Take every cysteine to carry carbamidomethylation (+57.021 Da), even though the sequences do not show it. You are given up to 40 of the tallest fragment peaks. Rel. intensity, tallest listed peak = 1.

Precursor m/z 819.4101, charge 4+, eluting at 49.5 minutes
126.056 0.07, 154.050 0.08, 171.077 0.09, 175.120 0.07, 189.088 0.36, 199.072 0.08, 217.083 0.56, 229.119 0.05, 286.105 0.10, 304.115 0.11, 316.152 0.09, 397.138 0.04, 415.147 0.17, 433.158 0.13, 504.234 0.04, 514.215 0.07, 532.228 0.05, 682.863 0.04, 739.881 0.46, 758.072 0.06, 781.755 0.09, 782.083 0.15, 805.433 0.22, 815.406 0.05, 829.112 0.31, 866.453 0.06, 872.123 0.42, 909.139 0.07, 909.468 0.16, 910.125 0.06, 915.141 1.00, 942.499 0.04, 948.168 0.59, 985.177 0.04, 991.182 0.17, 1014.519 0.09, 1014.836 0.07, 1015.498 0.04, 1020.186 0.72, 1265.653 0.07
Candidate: SESEVEEAAAIIAQRPDNPREFFKQQER
Chance of being right: 0.90
Calculated mass: 3273.6014 Da
Share of listed intensity explained: 87%
Bonds covered: 12 of 27
Species: Homo sapiens
Observed mass: 3273.611 Da
Residues whose order the peaks leave open: S1-E2, I11-D17, P19-E27
Matched peaks: 175.120: y1; 189.088: a2; 199.072: b2-H2O; 217.083: b2; 229.119: EV internal; 286.105: b3-H2O; 304.115: b3; 316.152: SEV internal; 415.147: b4-H2O; 433.158: b4; 504.234: a5; 514.215: b5-H2O; 532.228: b5; 682.863: y10++; 739.881: y11++; 758.072: y18+++; 781.755: y19+++; 782.083: y19+++ isotope; 805.433: y20+++; 829.112: y21+++; 872.123: y22+++; 915.141: y23+++; 948.168: y24+++; 991.182: y25+++; 1014.519: y16-H2O++; 1020.186: y26+++

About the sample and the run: Sample organism: Homo sapiens. Proteins were proteolysed with trypsin. Fragmentation mode: HCD.